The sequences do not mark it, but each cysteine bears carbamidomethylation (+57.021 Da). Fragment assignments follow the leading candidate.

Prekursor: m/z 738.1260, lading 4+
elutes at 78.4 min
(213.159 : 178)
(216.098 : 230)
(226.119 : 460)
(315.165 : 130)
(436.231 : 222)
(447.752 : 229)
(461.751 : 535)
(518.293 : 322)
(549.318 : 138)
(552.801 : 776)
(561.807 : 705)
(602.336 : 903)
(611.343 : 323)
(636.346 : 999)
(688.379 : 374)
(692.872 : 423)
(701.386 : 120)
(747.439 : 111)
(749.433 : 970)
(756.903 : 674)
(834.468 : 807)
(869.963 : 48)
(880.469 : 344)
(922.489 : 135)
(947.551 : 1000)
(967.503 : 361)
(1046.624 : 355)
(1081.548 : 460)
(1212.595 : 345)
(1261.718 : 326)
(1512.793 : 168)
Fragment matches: 436.231 (y3+), 549.318 (y4+), 636.346 (y5+), 749.433 (y6+), 880.469 (y7+), 967.503 (y8+), 1081.548 (y9+), 1212.595 (y10+), 688.379 (b6+), 922.489 (b8+), 461.751 (b8++), 518.293 (b9++), 561.807 (b10++), 611.343 (b11++), 692.872 (b12++), 1512.793 (b13+), 756.903 (b13++), 552.801 (b10-H2O++), 602.336 (b11-H2O++), 226.119 (int. QP)
Best candidate: SFRPLSPHLSVYQPQMNSMLSIFNR (99%)
Mods: none
Monoisotopic mass: 2948.4789 Da
Mass error: -1.4 ppm
Bond coverage: 15 of 24
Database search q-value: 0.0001
Order not shown by the fragments: S1-S6, P7-H8, P14-Q15, F23-R25
Apparently also in the isolation window: LVSQVISSLTASLR (2+), giving 213.159 (b2+), 747.439 (y7+), 834.468 (y8+), 947.551 (y9+), 1046.624 (y10+), 1261.718 (y12+)

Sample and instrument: The sample was sourced from Arabidopsis thaliana. Sample conditions: strain: Col-0; material: roots; treatment: naphthyl acetic acid; dose: 5 µM; time: 3 days after treatment (17 days growth); medium: 0.3x Murashige and Skoog, 1% sucrose, liquid; extract: anti-GFP co-immunoprecipitation of crosslinked microsomes. The proteins had been digested by trypsin. The measurements were made on Q Exactive.